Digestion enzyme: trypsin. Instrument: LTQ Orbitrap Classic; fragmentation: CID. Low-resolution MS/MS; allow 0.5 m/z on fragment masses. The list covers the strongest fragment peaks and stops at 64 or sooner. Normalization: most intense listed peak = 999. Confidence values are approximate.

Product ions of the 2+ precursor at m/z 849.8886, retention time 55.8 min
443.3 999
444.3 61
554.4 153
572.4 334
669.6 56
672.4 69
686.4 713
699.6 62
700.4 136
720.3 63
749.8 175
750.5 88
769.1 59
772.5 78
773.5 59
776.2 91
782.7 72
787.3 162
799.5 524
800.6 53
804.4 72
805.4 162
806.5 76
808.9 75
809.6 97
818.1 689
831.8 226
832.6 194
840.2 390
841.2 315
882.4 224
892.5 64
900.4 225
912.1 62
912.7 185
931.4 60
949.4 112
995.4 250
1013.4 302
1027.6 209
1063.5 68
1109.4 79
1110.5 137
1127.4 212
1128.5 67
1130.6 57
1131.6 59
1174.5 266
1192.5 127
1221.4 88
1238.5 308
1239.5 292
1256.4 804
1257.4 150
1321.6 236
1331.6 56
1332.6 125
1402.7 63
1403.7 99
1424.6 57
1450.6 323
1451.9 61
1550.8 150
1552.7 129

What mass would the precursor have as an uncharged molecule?
(m/z − 1.00728) × 2 = 1697.763 Da.

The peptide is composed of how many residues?
The peptide is 14 residues long.

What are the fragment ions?
y4 443.3
y4 isotope 444.3
y5-H2O 554.4
y5 572.4
b5 672.4
y6 686.4
b6-H2O 769.1
b6 787.3
y7 799.5
y7 isotope 800.6
b7-H2O 882.4
b7 900.4
y8 912.7
b8-H2O 995.4
b8 1013.4
y9 1027.6
b9-H2O 1109.4
b9-NH3 1110.5
b9 1127.4
b9 isotope 1128.5
y10 1174.5
b10-H2O 1238.5
b10 1256.4
b10 isotope 1257.4
y11 1321.6
b12 1424.6
y12 1450.6
b13 1552.7

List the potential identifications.
TM[Oxidation]EFM[Oxidation]DLLNEPAQK
Probability correct: 0.99
Could also be: n/a

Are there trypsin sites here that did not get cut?
Zero.

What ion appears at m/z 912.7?
m/z 912.7: y8, the last 8 residues (LLNEPAQK), charge 1+.